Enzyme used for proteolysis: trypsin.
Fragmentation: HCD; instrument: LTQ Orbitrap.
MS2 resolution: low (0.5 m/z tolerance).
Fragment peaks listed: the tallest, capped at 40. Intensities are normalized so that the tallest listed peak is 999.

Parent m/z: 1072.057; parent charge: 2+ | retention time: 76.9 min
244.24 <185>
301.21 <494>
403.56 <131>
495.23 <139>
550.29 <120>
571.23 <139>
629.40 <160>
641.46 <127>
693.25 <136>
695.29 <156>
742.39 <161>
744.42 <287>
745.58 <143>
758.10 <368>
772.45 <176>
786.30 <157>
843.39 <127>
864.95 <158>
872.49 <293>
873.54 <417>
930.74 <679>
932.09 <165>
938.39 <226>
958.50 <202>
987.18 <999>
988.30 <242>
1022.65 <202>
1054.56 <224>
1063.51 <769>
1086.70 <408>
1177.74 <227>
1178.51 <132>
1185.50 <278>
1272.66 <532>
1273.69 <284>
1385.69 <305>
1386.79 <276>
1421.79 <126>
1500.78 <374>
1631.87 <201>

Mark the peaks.
244.24: y_2+, 301.21: y_3+, 629.40: y_6+, 744.42: y_7+, 872.49: y_8+, 1086.70: y_10+, 1272.66: y_12+, 1385.69: y_13+, 693.25: y_13++, 1500.78: y_14+, 1631.87: y_15+, 873.54: y_16++, 930.74: y_17++, 987.18: y_18++, 1022.65: y_19++, 958.50: b_9+, 758.10: b_14++, 495.23: b_5-NH3+, 843.39: a_8+, 1063.51: parent-H2O++, 745.58: y_7+ isotope, 1273.69: y_12+ isotope, 1386.79: y_13+ isotope

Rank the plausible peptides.
* VAINNMDLSVVDKDQSIGPK - 99%

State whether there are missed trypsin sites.
The missed-cleavage count is 1, with no cut after K13.